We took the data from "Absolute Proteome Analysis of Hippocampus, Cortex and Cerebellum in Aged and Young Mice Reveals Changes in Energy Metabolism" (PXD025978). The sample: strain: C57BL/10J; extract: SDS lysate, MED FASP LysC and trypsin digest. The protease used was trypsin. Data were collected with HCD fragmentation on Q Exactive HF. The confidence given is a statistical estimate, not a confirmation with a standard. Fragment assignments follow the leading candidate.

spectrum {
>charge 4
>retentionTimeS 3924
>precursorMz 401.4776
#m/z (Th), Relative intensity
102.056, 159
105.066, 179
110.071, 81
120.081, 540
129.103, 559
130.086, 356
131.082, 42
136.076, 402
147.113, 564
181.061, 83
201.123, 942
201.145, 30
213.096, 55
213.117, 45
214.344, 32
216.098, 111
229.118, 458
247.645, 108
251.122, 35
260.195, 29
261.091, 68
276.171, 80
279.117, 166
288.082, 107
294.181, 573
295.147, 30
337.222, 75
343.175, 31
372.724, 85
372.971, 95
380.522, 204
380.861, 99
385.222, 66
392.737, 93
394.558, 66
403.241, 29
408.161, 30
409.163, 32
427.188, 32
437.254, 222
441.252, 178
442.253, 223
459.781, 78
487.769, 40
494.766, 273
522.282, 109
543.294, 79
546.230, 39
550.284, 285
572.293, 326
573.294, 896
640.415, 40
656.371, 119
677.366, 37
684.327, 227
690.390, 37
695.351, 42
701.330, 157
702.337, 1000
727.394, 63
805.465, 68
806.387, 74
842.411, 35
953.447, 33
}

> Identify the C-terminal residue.
K, that is, lysine.

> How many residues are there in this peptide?
Residue count: 12.

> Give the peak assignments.
110.071,immonium H
120.081,immonium F
129.103,y1-H2O
130.086,y1-NH3
136.076,immonium Y
147.113,y1
201.123,a2
229.118,b2
343.175,b5 2+
372.724,y11 4+
372.971,y11 4+ iso1
385.222,b3
394.558,b9 3+
403.241,y6 2+
459.781,y7 2+
522.282,b4
805.465,y6

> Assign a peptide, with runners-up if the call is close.
* DLRHYLNLRFQK (confident, 98%)